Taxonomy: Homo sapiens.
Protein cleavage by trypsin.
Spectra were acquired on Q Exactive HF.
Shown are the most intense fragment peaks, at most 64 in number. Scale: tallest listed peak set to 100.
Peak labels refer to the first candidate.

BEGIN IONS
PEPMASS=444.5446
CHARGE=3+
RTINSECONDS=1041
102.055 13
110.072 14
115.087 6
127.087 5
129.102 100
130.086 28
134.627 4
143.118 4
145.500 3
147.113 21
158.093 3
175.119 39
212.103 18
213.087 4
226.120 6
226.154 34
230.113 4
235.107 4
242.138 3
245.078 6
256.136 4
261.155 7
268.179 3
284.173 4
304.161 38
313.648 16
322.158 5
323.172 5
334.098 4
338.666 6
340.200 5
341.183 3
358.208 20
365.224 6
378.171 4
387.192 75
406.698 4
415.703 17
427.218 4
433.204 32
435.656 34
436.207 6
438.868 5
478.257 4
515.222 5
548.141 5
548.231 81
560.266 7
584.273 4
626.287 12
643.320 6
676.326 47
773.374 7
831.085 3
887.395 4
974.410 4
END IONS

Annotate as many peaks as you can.
102.055	immonium E
129.102	y1-H2O
130.086	y1-NH3
147.113	y1
256.136	b4-NH3²⁺
261.155	y2
268.179	b2-NH3
313.648	b5-NH3²⁺
322.158	b5²⁺
340.200	y3-H2O
341.183	y3-NH3
358.208	y3
378.171	b6-NH3²⁺
438.868	p-NH3³⁺
560.266	y5
626.287	b5-NH3
643.320	b5
887.395	b7
974.410	b8

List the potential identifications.
KRNEDEDSPNK - near certain, 99%